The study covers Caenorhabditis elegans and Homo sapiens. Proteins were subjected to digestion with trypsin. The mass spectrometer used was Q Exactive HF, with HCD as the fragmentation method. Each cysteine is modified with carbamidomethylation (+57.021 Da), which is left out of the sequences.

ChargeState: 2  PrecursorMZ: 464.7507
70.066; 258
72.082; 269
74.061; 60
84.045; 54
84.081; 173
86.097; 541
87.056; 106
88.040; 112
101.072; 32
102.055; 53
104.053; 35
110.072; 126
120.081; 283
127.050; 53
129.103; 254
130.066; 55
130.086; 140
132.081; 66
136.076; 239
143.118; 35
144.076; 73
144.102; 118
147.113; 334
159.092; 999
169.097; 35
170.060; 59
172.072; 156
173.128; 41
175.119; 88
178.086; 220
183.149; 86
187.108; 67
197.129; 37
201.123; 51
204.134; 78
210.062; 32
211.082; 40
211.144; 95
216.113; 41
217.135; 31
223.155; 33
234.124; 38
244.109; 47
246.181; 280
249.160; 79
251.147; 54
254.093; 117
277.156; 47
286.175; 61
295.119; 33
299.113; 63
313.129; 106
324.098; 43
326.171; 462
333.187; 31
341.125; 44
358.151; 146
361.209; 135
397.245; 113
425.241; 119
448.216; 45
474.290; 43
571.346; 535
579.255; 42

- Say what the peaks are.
  immonium P: 70.066
immonium V: 72.082
immonium K-NH3: 84.081
immonium L/I: 86.097
a1+: 87.056
immonium D: 88.040
y1-H2O+: 129.103
y1-NH3+: 130.086
a2+: 144.076
y1+: 147.113
immonium W: 159.092
b2+: 172.072
PL-CO internal: 183.149
PL internal: 211.144
GW-CO internal: 216.113
GW internal: 244.109
y2+: 246.181
y5++: 286.175
PLD internal: 326.171
b3-NH3+: 341.125
b3+: 358.151
y3+: 361.209
PLDV internal: 425.241
y4+: 474.290
y5+: 571.346

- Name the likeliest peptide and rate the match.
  {"NGWPLDVK": "99%"}

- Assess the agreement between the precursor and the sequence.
  From the calculated m/z, 464.7480, an error of +5.8 ppm follows.